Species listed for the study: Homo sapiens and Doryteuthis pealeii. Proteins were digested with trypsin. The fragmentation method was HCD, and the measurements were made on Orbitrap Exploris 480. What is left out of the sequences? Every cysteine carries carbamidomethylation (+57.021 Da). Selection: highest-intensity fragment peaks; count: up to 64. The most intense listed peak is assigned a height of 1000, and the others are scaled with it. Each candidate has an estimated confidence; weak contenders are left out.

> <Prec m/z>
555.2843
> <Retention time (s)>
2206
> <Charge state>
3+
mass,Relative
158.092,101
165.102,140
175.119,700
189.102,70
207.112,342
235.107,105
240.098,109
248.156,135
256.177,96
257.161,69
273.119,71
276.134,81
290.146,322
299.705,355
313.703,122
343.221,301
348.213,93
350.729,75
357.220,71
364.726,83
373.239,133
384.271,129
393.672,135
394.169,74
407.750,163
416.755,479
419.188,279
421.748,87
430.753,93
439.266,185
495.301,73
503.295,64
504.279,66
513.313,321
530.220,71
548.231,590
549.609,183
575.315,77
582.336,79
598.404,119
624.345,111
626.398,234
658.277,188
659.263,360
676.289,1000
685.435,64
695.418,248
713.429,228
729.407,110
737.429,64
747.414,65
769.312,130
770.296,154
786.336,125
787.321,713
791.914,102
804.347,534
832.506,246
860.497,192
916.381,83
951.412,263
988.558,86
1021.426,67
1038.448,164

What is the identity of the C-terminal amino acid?
That is arginine (R).

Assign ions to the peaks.
y1 at 175.119, y2 at 290.146, y3 at 419.188, y4 at 548.231, y5 at 676.289, y6 at 804.347, y7 at 951.412, y8 at 1038.448, b2 at 256.177, b3 at 384.271, b4 at 513.313, b4++ at 257.161, b5 at 626.398, b5++ at 313.703, b6 at 713.429, b6++ at 357.220, b7 at 860.497, b7++ at 430.753, b8 at 988.558, y1-NH3 at 158.092, y2-NH3 at 273.119, y4-H2O at 530.220, y5-H2O at 658.277, y5-NH3 at 659.263, y6-H2O at 786.336, y6-NH3 at 787.321, y6-H2O++ at 393.672, y8-NH3 at 1021.426, b4-H2O at 495.301, b4-H2O++ at 248.156, b6-H2O at 695.418, b6-H2O++ at 348.213, b7-H2O++ at 421.748, a5 at 598.404, a6 at 685.435, a7 at 832.506, precursor-NH3+++ at 549.609, int SF-CO at 207.112, int SF at 235.107, int FQ at 276.134

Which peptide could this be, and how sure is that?
RVKELSFQQEEDR - 99%

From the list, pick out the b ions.
b2, b3, b4, b5, b6, b7 and b8.

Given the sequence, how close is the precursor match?
The error is -0.9 ppm relative to the theoretical m/z of 555.2848.

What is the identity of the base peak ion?
m/z 676.289 represents y5, namely the last 5 residues (QEEDR), charge 1+.